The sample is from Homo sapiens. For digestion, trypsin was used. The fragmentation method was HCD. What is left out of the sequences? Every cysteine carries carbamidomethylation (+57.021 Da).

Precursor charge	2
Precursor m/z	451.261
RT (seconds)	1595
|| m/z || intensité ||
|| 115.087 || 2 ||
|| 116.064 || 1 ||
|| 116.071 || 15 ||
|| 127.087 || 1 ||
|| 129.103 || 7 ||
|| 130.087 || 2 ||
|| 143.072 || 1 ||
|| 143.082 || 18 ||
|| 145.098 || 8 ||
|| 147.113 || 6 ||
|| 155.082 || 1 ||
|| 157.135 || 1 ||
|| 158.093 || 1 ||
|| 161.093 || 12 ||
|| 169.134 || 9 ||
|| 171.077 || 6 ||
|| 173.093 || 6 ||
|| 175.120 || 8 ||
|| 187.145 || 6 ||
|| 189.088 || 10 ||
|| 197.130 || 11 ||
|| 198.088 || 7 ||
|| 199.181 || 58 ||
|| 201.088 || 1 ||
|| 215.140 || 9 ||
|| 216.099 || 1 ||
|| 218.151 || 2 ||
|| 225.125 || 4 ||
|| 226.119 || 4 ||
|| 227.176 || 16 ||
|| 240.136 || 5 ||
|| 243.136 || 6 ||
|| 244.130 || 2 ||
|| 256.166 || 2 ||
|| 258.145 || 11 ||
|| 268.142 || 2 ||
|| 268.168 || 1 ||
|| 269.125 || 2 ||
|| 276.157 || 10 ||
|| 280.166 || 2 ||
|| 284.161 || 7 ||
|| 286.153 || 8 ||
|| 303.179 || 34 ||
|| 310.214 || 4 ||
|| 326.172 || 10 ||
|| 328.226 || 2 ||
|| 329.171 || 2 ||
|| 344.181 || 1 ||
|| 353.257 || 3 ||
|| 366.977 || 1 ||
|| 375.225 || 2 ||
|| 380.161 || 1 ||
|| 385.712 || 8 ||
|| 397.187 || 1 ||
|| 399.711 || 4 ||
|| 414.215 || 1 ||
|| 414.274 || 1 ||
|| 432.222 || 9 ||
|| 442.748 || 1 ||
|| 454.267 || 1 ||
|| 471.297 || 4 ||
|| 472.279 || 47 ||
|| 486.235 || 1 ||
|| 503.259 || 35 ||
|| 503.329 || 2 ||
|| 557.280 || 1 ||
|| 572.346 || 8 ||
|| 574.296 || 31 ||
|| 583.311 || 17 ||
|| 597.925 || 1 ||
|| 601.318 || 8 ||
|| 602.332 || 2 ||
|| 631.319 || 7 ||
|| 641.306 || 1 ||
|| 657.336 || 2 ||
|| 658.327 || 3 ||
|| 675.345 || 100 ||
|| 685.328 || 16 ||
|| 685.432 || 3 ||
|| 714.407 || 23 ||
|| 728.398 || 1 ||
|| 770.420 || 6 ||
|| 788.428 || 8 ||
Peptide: LLTAAEQR
Assignment confidence: very high
Lower-ranked matches: none found
Modified residues: none; Theoretical neutral mass: 900.5029 Da; Matched intensity: 57%; Protein's organism: Homo sapiens; Residues the ladder does not order: none
Matched peaks: [(115.087, "int(AA-CO)"), (143.082, "int(AA)"), (145.098, "int(TA-CO)"), (155.082, "int(TA-H2O)"), (158.093, "y1-NH3"), (173.093, "int(TA)"), (175.120, "y1"), (187.145, "int(LT-CO)"), (197.130, "int(LT-H2O)"), (199.181, "a2"), (201.088, "int(AE)"), (215.140, "int(LT)"), (226.119, "int(TAA-H2O)"), (227.176, "b2"), (244.130, "int(TAA)"), (286.153, "y2-NH3"), (303.179, "y2"), (310.214, "b3-H2O"), (328.226, "b3"), (329.171, "y6-H2O^2"), (385.712, "y7-H2O^2"), (414.215, "y3-H2O"), (432.222, "y3"), (442.748, "precursor-NH3^2"), (486.235, "y4-NH3"), (503.259, "y4"), (574.296, "y5"), (657.336, "y6-H2O"), (675.345, "y6"), (770.420, "y7-H2O"), (788.428, "y7")]